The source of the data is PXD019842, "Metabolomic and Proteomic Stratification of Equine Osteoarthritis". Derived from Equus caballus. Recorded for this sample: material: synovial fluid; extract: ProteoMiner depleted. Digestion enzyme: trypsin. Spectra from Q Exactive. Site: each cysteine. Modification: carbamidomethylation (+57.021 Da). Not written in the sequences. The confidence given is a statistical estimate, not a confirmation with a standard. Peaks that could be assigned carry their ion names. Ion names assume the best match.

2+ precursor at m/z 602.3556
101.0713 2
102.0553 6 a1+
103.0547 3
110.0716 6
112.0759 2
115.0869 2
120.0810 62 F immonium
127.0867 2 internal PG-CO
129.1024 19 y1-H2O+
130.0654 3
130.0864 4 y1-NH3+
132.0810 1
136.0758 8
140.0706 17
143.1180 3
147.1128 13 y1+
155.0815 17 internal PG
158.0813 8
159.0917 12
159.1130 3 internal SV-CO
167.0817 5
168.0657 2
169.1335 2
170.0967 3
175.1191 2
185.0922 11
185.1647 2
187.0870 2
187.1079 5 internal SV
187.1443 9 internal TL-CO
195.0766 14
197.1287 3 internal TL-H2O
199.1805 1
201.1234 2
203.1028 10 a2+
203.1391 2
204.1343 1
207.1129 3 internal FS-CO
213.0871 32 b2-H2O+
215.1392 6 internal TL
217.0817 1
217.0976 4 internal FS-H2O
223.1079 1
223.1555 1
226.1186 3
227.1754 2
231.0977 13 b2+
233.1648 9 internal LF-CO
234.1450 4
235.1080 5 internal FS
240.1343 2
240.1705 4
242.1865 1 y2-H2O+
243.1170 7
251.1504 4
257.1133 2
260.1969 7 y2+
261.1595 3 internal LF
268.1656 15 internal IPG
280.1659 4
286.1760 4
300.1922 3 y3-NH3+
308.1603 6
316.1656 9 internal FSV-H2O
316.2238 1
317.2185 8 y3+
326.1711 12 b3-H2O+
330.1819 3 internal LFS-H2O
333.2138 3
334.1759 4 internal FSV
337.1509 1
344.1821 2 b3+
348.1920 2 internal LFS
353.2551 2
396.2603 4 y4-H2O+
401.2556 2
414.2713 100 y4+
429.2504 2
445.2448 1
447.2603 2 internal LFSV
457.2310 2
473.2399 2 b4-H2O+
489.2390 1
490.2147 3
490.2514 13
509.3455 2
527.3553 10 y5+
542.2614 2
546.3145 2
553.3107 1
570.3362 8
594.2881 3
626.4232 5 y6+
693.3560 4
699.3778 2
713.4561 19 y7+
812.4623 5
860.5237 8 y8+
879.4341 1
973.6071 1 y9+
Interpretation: ETLFSVIPGLK
Probability: 99%
Formula: C57H94N12O16
Monoisotopic mass: 1202.6911 Da
Error: +4.6 ppm
Explained intensity: 67%
Bond coverage: 9 of 10
Measured neutral mass: 1202.697 Da
Residues whose order the peaks leave open: E1-T2